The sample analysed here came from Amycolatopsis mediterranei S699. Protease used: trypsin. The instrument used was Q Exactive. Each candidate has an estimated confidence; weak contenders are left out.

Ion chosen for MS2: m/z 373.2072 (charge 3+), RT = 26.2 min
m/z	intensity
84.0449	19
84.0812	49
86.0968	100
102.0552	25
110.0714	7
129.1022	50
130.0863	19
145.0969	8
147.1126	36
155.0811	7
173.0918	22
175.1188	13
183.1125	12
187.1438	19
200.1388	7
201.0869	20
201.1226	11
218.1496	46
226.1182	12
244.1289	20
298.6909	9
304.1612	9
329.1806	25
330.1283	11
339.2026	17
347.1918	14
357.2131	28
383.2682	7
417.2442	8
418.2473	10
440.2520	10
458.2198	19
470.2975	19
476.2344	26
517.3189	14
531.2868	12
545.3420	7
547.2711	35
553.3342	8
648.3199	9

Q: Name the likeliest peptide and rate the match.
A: DKILTAEEAK (confidence 0.99)

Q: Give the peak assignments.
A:
86.10,L/I immonium
129.10,y1-H2O
84.08,K-NH3 immonium
218.15,y2
147.11,y1
547.27,y5
357.21,b3
476.23,y4
329.18,y3-H2O
102.06,E immonium
173.09,TA internal
244.13,b2
201.09,AE internal
470.30,b4
458.22,y4-H2O
130.09,y1-NH3
84.04,E-H2O immonium
339.20,b3-H2O
347.19,y3
226.12,b2-H2O
330.13,AEE internal
201.12,y2-NH3
648.32,y6
145.10,TA-CO internal
553.33,b5-H2O
200.14,y2-H2O
155.08,TA-H2O internal

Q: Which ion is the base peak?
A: At m/z 86.0968 the ion is L/I immonium, which denotes the immonium ion of leucine or isoleucine.

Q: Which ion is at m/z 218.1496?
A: The ion observed at m/z 218.1496 is y2. It represents the last 2 residues (AK), charge 1+.

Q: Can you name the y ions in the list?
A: y1, y2, y3, y4, y5 and y6.

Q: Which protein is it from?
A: ATP-dependent Clp protease proteolytic subunit (clpP, A0A9R0UC39), residues 191 to 200.